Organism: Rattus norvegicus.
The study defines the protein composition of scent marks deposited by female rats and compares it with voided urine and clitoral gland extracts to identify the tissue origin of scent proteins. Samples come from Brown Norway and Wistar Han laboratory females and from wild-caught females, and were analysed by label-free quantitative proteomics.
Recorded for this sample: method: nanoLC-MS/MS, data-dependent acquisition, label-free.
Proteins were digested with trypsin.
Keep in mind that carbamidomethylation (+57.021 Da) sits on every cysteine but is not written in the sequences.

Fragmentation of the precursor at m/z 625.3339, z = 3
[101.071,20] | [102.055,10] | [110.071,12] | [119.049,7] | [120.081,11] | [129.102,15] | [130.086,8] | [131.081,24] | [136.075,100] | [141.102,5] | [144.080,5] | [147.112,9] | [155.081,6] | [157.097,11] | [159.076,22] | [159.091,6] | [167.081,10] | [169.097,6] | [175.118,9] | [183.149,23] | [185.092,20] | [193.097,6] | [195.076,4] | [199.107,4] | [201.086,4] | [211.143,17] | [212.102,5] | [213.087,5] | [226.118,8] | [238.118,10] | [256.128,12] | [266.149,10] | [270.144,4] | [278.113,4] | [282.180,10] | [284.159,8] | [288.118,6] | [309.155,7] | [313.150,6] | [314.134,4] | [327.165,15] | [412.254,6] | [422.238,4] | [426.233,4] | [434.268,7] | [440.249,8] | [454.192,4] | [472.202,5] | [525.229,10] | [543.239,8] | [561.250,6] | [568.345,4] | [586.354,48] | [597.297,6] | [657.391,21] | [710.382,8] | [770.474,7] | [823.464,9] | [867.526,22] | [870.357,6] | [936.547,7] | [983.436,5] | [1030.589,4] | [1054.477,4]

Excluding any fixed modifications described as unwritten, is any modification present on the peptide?
None.

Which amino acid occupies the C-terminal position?
Lysine, written K.

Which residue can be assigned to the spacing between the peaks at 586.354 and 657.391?
The two peaks differ by 71.037; this matches alanine (A), residue mass 71.037.

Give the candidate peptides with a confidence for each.
SAETTAPSVYPLAPGTALK, confident

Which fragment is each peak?
102.06 [immonium E] | 129.10 [y1-H2O] | 130.09 [y1-NH3] | 131.08 [a2] | 136.08 [immonium Y] | 141.10 [int AP-CO] | 147.11 [y1] | 155.08 [int PG] | 157.10 [int PS-CO] | 159.08 [b2] | 167.08 [int PS-H2O] | 169.10 [int AP] | 183.15 [int PL-CO] | 185.09 [int PS] | 201.09 [int AE] | 211.14 [int PL] | 226.12 [int APG] | 238.12 [int APS-H2O] | 256.13 [int APS] | 266.15 [int PSV-H2O] | 270.14 [int TAP] | 282.18 [int PLA] | 284.16 [int PSV] | 288.12 [b3] | 327.17 [int APGT] | 434.27 [y9++] | 440.25 [int PGTAL] | 472.20 [b5-H2O] | 543.24 [b6-H2O] | 561.25 [b6] | 568.35 [y6-H2O] | 586.35 [y6] | 657.39 [y7] | 770.47 [y8] | 867.53 [y9] | 1030.59 [y10]

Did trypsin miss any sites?
No.

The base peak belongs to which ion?
Peak at m/z 136.075, assigned immonium Y: the immonium ion of tyrosine.

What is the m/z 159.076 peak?
m/z 159.076 corresponds to b2, i.e. the first 2 residues (SA), charge 1+.